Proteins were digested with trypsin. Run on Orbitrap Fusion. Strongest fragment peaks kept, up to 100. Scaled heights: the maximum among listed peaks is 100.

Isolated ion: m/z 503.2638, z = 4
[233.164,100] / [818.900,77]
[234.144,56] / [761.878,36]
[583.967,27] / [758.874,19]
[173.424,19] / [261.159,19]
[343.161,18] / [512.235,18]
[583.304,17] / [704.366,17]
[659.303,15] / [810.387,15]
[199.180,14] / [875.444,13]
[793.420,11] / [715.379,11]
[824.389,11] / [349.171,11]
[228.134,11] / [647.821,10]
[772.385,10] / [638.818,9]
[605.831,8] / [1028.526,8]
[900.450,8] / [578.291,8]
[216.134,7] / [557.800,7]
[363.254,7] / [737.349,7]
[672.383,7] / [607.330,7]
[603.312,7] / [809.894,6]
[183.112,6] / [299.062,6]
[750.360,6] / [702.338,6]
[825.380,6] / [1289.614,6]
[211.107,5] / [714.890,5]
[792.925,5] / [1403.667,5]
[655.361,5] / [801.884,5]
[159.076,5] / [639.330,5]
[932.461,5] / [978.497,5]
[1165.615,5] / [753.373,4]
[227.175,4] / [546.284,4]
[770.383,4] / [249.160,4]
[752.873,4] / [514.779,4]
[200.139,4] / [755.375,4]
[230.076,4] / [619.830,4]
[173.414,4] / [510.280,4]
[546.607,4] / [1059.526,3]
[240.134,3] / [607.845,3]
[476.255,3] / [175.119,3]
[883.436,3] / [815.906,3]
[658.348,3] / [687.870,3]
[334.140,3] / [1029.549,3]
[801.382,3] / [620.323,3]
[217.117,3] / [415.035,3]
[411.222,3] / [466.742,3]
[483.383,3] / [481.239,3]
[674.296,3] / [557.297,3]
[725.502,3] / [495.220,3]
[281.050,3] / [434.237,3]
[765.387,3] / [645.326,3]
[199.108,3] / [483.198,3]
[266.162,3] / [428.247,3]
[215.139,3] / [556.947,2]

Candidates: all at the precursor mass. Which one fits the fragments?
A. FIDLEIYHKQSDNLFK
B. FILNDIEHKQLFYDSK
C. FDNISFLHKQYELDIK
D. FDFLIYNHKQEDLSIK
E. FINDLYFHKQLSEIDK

FILNDIEHKQLFYDSK, listed as B. Per candidate, the matched b and y ions number 4 for A, 19 for B, 2 for C, 1 for D and 6 for E.

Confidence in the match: 99%
Identified fragments:
int. IL-CO: 199.180
int. LN-CO: 200.139
y2-H2O: 216.134
y2-NH3: 217.117
int. IL: 227.175
int. LN: 228.134
int. ND: 230.076
a2: 233.164
y2: 234.144
b2: 261.159
int. HK: 266.162
int. LND: 343.161
y3: 349.171
int. DIEH: 495.220
y4: 512.235
y8 2+: 514.779
y9 2+: 583.304
y14 3+: 583.967
b5: 603.312
b10 2+: 619.830
y10-H2O 2+: 638.818
y10 2+: 647.821
y5: 659.303
y11 2+: 704.366
y12-H2O 2+: 752.873
y12-NH3 2+: 753.373
y12 2+: 761.878
y6: 772.385
y13-H2O 2+: 809.894
y13-NH3 2+: 810.387
y13 2+: 818.900
y14 2+: 875.444
y7: 900.450
b15 2+: 932.461
y8: 1028.526